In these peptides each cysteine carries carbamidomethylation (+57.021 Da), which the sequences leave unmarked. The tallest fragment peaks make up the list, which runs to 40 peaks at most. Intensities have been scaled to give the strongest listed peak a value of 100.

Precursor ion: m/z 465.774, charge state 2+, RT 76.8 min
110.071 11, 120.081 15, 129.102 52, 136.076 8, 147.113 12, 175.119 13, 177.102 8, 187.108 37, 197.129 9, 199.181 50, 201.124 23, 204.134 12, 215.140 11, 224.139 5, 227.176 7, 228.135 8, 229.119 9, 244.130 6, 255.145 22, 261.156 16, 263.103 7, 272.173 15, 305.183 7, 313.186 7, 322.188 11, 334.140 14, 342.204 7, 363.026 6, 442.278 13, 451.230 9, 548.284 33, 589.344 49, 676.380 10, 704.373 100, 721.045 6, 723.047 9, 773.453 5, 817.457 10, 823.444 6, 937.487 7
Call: LIDFAVPR [firm, 99%]
Modified residues: none
Molecular formula: C44H71N11O11
Intensity explained: 55%
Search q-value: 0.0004
Observed mass: 929.533 Da
Peak annotations:
- imm. F, 120.081
- y1, 175.119
- int(VP), 197.129
- a2, 199.181
- int(ID-CO), 201.124
- b2, 227.176
- int(ID), 229.119
- y2-NH3, 255.145
- int(DF), 263.103
- y2, 272.173
- int(DFA), 334.140
- b3, 342.204
- y4, 442.278
- y5, 589.344
- y6, 704.373
- y7, 817.457
Likely also present: DVELNFKPEFR/3 at m/z 465.24, with y2 322.188, y3 451.230, y4 548.284, y5 676.380, y6 823.444, y7 937.487

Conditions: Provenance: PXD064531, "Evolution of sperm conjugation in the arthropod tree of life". Experimental condition: organism: Cuerna striata; material: spermatostyles (pooled from several males); extract: SDS-PAGE gel slice, in-gel tryptic digest; fraction: gel slice 2. Digest: trypsin. Which instrument? Orbitrap Fusion Lumos.